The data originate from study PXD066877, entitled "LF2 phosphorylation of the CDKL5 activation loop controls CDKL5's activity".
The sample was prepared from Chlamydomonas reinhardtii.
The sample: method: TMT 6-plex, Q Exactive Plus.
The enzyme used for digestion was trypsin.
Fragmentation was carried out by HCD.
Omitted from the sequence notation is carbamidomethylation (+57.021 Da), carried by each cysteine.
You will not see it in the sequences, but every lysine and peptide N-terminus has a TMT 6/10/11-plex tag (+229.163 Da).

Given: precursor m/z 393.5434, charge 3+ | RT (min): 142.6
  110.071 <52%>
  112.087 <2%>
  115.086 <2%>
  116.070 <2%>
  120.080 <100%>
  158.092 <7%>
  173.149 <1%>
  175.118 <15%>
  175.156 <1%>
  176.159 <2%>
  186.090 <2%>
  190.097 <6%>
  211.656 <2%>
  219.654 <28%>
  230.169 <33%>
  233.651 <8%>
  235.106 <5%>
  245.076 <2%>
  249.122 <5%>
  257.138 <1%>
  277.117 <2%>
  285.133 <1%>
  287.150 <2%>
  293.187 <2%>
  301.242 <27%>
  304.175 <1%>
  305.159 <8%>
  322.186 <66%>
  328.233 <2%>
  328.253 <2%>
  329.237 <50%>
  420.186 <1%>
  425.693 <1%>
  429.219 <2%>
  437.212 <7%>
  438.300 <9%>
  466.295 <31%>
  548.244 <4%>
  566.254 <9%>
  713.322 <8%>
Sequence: VHFEDFR (high, 99%)
Modified residues: only the fixed ones
Calculated mass: 1177.6083 Da
Bonds covered: 6 of 6
Taxon: Chlamydomonas reinhardtii
Residues whose order the peaks leave open: none
Fragment annotation:
H immonium: 110.071
R-NH3 immonium: 112.087
F immonium: 120.080
y1-NH3: 158.092
y1: 175.118
whole tag: 230.169
b2^2: 233.651
ED internal: 245.076
FE-CO internal: 249.122
HF-CO internal: 257.138
FE internal: 277.117
HF internal: 285.133
a1: 301.242
y2-H2O: 304.175
y2-NH3: 305.159
y2: 322.186
b1: 329.237
y3-NH3: 420.186
y6^2: 425.693
b5^2: 429.219
y3: 437.212
a2: 438.300
b2: 466.295
y4-H2O: 548.244
y4: 566.254
y5: 713.322